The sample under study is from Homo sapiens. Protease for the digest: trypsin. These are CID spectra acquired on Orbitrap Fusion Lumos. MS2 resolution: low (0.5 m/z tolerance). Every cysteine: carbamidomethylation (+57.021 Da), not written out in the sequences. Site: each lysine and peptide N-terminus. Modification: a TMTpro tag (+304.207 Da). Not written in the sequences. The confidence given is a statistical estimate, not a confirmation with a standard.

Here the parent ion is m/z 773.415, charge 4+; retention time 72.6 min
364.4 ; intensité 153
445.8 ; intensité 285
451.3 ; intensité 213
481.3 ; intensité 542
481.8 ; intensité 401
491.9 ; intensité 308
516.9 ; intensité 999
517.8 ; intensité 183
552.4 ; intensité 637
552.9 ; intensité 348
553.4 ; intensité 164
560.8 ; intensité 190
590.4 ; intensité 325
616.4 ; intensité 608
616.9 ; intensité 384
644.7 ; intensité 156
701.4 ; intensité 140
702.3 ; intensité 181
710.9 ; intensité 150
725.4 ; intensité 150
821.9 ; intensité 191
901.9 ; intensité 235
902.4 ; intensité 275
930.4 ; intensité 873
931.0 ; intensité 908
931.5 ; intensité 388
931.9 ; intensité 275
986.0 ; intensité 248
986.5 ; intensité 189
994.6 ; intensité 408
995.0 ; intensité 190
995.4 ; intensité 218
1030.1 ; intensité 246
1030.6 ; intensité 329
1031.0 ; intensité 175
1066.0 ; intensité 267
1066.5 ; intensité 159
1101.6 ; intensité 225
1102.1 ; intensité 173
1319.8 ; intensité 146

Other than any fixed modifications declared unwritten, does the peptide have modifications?
Modifications to report: none.

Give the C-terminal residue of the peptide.
K = lysine.

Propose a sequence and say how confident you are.
1. TALHYAAAQGCLQAVQILCEHK - very strong, 99%

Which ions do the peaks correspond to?
b7++ (516.9), y13++ or b15++ (930.4), b8++ or y6++ (552.4), b9++ or y7++ (616.4), b6++ (481.3), y14++ or b16++ (994.6), b3 (590.4), b5++ (445.8), y12++ (902.4), y16++ (1066.0), y15++ (1030.1), y1 (451.3), y11++ (821.9), b10++ (644.7), b4++ (364.4), y16+++ (710.9), y9++ (701.4)